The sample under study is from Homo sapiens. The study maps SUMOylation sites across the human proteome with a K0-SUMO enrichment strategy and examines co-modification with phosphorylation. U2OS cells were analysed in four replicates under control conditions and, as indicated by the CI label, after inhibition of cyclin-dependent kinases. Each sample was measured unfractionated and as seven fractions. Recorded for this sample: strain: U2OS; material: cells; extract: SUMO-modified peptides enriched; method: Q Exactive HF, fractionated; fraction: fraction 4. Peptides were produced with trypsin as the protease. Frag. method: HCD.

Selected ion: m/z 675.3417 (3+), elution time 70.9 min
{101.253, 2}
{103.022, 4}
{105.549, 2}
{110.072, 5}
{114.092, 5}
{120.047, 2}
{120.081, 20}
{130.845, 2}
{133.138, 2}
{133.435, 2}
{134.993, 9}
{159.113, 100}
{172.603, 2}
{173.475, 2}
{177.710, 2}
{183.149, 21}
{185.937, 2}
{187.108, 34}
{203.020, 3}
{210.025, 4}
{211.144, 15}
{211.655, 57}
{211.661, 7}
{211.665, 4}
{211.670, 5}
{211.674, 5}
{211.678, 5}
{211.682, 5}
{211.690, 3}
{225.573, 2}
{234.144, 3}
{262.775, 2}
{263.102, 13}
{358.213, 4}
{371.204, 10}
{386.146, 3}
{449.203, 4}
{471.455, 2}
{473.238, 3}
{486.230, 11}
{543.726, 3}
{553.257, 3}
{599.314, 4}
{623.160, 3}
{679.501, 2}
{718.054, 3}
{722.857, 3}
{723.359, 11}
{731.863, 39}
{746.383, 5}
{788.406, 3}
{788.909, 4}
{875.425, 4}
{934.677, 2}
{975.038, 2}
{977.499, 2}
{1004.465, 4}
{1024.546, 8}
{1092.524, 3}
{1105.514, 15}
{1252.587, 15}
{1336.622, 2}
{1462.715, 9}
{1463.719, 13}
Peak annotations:
234.144,y2 +SK
371.204,y3 +H
486.230,y4 +N[Deamidated]
599.314,y5 +L
746.383,y6 +F
875.425,y7 +E
1004.465,y8 +E
1105.514,y9 +T
553.257,y9^2
1252.587,y10 +F
1462.715,y12 +PI
731.863,y12^2
788.406,y13^2 +I
187.108,b2 +SV
449.203,b4 +FD
722.857,y12-H2O^2
159.113,a2
183.149,int IP-CO
211.144,int IP
263.102,int FD
358.213,int PIF
473.238,int FDIP
110.072,imm(H)
120.081,imm(F)
788.909,y13^2 M+1
1463.719,y12 M+1
ID: SVFDIPIFTEEFLN[Deamidated]HSK (firm)
Calculated monoisotopic mass: 2022.9939 Da
Error: +4.6 ppm
Explained intensity: 66%
Backbone bonds with an ion: 12 of 16
Species: Homo sapiens
Precursor neutral mass: 2023.003 Da
Order not fixed by the main ion series: S1-V2, F3-D4, P6-I7, S16-K17